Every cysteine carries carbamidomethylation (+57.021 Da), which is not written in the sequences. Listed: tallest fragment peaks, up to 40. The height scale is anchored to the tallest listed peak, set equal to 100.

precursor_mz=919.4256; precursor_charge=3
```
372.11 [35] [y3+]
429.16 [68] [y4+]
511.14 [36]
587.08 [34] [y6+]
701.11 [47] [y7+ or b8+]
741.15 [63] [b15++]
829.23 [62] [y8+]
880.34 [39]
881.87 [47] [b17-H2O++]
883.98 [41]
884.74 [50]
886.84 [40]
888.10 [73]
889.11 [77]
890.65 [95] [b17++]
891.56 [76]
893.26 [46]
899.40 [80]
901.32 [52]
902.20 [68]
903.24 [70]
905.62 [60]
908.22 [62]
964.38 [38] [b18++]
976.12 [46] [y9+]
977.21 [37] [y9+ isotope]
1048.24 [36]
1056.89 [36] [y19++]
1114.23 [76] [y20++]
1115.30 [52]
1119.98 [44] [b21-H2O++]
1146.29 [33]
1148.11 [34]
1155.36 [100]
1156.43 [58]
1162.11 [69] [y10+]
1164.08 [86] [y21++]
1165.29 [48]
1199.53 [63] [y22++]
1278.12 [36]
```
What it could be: {"SATVAVDGDGFM(ox)AQDIWFQNSAGPQK": "highly likely, 90%"}
Elemental formula: C120H178N32O41S
Monoisotopic mass: 2755.2548 Da
Mass error: +0.1 ppm
Intensity explained: 43%
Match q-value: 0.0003
Observed mass: 2755.255 Da
Residues whose order the peaks leave open: S1-V4, G8-D15, Q19-N20, S21-A22, P24-K26

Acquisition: Proteins were cut into peptides with trypsin. Fragment ions were generated by CID. The fragment scans are low resolution (about ±0.5 m/z).